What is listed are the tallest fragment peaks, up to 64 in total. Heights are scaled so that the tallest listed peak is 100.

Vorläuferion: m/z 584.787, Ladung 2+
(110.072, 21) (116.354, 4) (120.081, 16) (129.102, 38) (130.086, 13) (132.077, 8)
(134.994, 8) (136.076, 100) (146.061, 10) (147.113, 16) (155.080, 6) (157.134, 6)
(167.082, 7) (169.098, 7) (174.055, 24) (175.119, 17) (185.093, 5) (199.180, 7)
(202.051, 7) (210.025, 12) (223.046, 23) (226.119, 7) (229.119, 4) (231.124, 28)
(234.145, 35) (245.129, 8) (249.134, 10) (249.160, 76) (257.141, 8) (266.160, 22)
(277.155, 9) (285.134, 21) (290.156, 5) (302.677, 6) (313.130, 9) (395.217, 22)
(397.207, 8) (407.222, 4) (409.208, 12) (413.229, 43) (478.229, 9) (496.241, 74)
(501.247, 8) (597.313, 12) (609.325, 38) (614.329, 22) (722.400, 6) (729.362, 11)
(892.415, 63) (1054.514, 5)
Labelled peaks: y1 +R at 175.119 | y3 +YY at 501.247 | y4 +L at 614.329 | y5 +D at 729.362 | y6 +Y at 892.415 | b2 +YI at 277.155 | a2 at 249.160 | imm(Y) at 136.076
Candidates:
1. YIYDLYYR (confidence 98%)
Modified residues: none; Calculated monoisotopic mass: 1167.5601 Da; Intensity explained: 33%; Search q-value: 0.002

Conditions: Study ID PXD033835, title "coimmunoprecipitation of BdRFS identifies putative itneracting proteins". Species of origin: Brachypodium distachyon. The sample: material: leaf; health: healthy; extract: co-immunoprecipitation eluate, in-gel trypsin digest. Digestion of the proteins employed trypsin. Instrument used: Q Exactive HF. Charge deconvolution was applied to those fragments whose charge was readable.